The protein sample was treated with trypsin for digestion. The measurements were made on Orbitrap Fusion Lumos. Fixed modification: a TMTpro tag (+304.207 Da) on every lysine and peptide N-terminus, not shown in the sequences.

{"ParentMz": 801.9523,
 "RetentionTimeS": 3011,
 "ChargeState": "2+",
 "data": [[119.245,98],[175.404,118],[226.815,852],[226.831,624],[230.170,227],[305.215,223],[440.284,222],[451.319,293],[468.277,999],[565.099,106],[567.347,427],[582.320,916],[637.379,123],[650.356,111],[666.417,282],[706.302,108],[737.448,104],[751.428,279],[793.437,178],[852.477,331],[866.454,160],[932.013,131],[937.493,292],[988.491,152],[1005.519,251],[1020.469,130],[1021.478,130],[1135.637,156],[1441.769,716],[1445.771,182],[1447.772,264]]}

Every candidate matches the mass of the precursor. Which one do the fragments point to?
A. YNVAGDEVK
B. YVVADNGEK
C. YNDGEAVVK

Answer: B
Matched b and y ions per candidate: 4 for A, 11 for B and 4 for C.

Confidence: 0.99
Fragment ions: 451.319 is y(1) +K, 637.379 is y(3) +GE, 751.428 is y(4) +N, 866.454 is y(5) +D, 937.493 is y(6) +A, 1135.637 is y(8) +VV, 468.277 is b(1) +Y, 567.347 is b(2) +V, 666.417 is b(3) +V, 737.448 is b(4) +A, 852.477 is b(5) +D, 1005.519 is b(7)-H2O, 440.284 is a(1), 793.437 is prec-NH3++, 305.215 is cleaved tag